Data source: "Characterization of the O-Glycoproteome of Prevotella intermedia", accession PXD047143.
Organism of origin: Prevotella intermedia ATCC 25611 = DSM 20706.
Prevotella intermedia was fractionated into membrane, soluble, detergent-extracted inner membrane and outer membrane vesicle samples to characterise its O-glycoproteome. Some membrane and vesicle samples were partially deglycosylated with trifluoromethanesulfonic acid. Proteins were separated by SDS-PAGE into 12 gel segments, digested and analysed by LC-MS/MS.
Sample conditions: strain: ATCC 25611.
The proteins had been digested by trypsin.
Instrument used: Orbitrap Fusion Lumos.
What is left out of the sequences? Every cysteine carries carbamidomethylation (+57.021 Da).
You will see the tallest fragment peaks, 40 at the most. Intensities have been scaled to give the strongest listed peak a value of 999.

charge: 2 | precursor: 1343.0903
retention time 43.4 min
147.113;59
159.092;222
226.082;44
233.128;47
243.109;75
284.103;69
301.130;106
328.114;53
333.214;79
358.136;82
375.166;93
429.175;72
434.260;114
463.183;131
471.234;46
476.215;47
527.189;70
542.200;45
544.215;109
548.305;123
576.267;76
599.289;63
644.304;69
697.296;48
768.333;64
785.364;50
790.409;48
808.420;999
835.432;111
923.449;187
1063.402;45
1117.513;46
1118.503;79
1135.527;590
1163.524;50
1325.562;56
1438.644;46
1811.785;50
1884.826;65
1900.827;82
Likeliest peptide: TVWNQDAPYSDLCPDDPYNTSVK
Confidence: fairly confident
Modified residues: only the fixed ones | Calculated monoisotopic mass: 2684.1701 Da | Error: -1.5 ppm | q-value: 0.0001 | From protein: Trypsin (CTM59_00495, A0A2M8TL46) | Position in protein: 147-169 | Species: Prevotella intermedia | Residues whose order the peaks leave open: T1-C13, P14-D15, P17-Y18, S21-V22
Peak annotations:
- 147.11: y1
- 333.21: y3
- 434.26: y4
- 548.31: y5
- 808.42: y7
- 923.45: y8
- 1135.53: y10
- 790.41: y7-H2O
- 1117.51: y10-H2O
- 1118.50: y10-NH3
- 243.11: NQ internal
- 301.13: WN internal
- 328.11: PDD internal
- 358.14: NQD internal
- 375.17: PYN internal
- 429.18: NQDA internal
- 463.18: PYSD internal
- 476.22: PYNT internal
- 544.22: WNQD internal
- 576.27: PYSDL internal
- 159.09: imm. W